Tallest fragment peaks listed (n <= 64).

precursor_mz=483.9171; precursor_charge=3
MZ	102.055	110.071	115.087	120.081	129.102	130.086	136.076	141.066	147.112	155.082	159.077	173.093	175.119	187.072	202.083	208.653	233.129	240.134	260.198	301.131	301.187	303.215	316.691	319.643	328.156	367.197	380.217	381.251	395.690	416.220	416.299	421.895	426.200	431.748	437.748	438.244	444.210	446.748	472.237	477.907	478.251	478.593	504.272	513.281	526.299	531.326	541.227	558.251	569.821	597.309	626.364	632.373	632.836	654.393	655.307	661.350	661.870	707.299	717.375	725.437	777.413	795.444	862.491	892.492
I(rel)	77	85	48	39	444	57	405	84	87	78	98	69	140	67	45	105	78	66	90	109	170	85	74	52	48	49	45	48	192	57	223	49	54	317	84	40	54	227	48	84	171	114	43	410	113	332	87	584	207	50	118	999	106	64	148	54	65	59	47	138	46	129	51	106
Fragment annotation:
mz,ion
175.119,y1
303.215,y2
416.299,y3
208.653,y3 2+
531.326,y4
632.373,y5
316.691,y5 2+
795.444,y6
892.492,y7
446.748,y7 2+
421.895,y10 3+
187.072,b2
444.210,b4
558.251,b5
655.307,b6
328.156,b6 2+
437.748,y7-H2O 2+
426.200,b4-H2O
541.227,b5-NH3
319.643,b6-NH3 2+
159.077,a2
102.055,immonium E
136.076,immonium Y
Proposed peptide: GEKENPYTDLKR (secure)
Modified residues: none
Molecular formula: C62H100N18O22
Precursor error: +2.4 ppm
Share of listed intensity explained: 50%
Bonds covered: 9 of 11
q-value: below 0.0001
Protein match: Peptidase M1 membrane alanine aminopeptidase (Celly_1304, F0RH91)
Organism: Cellulophaga lytica
Order taken from the database: G1-E2, K3-E4
Another precursor seems to contribute: EALIYHAKPQPGK, 3+, precursor 484.61. Ions: y1 147.112, y3 301.187, y5 526.299, y6 654.393, y7 725.437, y8 862.491

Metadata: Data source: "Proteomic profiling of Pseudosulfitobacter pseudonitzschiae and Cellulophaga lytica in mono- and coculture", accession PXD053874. The study covers Cellulophaga lytica and Pseudosulfitobacter pseudonitzschiae. Sample conditions: material: cells from agar colonies; medium: RMAR agar (1.2% agar). The digest was prepared with trypsin. Measured on Orbitrap Exploris 480 (HCD).